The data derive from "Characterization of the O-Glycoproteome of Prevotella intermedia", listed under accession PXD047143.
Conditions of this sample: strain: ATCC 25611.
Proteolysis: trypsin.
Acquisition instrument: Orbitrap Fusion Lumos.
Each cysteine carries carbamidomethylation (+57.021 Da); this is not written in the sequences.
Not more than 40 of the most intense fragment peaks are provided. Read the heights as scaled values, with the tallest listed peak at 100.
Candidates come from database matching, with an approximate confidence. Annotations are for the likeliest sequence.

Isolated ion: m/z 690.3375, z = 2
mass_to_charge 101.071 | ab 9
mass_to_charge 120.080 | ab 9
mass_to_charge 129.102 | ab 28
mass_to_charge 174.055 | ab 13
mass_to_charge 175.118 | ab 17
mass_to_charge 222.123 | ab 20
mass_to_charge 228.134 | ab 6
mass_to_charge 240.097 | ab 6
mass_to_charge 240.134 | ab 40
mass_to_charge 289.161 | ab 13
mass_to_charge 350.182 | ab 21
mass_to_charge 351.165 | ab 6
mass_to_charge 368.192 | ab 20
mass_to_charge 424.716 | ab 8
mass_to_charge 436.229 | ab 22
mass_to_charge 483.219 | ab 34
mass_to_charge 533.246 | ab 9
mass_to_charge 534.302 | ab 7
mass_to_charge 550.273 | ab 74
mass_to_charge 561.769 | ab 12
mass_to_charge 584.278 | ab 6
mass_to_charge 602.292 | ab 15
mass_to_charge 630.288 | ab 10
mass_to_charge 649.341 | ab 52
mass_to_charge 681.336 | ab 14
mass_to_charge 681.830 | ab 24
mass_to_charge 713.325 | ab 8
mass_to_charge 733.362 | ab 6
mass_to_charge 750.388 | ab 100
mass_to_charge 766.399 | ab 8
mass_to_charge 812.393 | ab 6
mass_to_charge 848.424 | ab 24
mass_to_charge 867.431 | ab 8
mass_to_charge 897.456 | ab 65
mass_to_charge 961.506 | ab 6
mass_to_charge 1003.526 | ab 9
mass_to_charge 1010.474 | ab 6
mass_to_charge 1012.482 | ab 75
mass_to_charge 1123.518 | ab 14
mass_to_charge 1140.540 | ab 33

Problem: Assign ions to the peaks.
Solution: y1 at 175.118, y2 at 289.161, y3 at 436.229, y4 at 550.273, y5 at 649.341, y6 at 750.388, y7 at 897.456, y8 at 1012.482, y9 at 1140.540, b2 at 240.134, b3 at 368.192, b4 at 483.219, b5 at 630.288, y4-NH3 at 533.246, y6-NH3 at 733.362, y9-NH3 at 1123.518, y9-H2O^2+ at 561.769, b2-H2O at 222.123, b3-H2O at 350.182, b3-NH3 at 351.165, b6-H2O at 713.325, b7-H2O at 812.393, a5 at 602.292, precursor-H2O^2+ at 681.336, precursor-NH3^2+ at 681.830, immonium Q at 101.071, immonium F at 120.080

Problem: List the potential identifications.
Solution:
1) [Gln->pyro-Glu]-QKQDFTVNFNR, confident, 99%